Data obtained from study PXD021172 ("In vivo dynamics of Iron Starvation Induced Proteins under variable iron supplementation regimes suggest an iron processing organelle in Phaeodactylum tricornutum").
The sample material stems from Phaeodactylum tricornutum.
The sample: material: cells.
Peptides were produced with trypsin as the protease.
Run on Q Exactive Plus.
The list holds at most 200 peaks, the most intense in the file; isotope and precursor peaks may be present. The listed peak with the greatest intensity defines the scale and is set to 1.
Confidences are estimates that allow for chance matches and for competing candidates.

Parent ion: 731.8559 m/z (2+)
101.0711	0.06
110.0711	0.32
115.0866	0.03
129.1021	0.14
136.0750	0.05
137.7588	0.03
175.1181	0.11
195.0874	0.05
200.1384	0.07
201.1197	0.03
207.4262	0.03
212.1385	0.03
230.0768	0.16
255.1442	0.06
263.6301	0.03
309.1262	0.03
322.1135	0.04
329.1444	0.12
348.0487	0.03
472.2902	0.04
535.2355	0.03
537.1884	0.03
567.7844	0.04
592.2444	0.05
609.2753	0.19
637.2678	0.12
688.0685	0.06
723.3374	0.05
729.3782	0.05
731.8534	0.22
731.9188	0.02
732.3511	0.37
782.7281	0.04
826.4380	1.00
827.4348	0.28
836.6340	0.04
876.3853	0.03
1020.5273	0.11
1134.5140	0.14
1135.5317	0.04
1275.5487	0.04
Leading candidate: NDVNGHPGAESLPR, 99%
Modified residues: none | Elemental formula: C60H95N21O22 | Share of listed intensity explained: 74% | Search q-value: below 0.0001 | Species: Phaeodactylum tricornutum | Observed mass: 1461.697 Da
Peak annotations: 826.4380 [y8], 732.3511 [precursor 2+ M+1], 110.0711 [immonium H], 827.4348 [y8 M+1], 731.8534 [precursor 2+], 609.2753 [a6], 230.0768 [b2], 637.2678 [b6], 329.1444 [b3], 175.1181 [y1], 1020.5273 [y10], 255.1442 [y2-NH3], 729.3782 [y7], 723.3374 [precursor-NH3 2+], 195.0874 [GH internal], 472.2902 [y4], 567.7844 [y11 2+]